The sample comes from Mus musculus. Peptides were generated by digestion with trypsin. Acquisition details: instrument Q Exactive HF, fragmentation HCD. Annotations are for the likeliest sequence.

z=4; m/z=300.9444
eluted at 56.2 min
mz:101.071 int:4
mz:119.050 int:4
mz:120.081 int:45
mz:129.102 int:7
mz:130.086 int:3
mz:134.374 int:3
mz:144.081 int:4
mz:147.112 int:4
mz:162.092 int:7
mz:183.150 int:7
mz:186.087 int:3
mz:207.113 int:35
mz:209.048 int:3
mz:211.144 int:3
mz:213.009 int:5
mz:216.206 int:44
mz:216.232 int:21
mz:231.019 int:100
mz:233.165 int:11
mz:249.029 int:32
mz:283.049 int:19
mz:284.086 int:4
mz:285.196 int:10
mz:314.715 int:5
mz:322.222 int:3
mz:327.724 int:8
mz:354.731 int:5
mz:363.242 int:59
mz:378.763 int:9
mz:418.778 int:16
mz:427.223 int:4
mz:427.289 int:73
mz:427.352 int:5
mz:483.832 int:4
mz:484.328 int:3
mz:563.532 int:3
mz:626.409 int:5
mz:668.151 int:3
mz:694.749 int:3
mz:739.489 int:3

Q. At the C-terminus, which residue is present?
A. The residue is lysine (K).

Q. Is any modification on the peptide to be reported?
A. No modifications to list.

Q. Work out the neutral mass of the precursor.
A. By the relation M = (m/z − 1.00728) × 4, M is 1199.748 Da.

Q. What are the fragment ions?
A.
427.29 → y7++
120.08 → Imm-F
207.11 → a2
418.78 → y7-NH3++
285.20 → y7+++
378.76 → y6++
129.10 → y1-H2O
626.41 → y5-NH3
147.11 → y1
483.83 → y8++
322.22 → y5++
739.49 → y6-NH3
130.09 → y1-NH3

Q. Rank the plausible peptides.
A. {"SFLPLLRRAK": "99%"}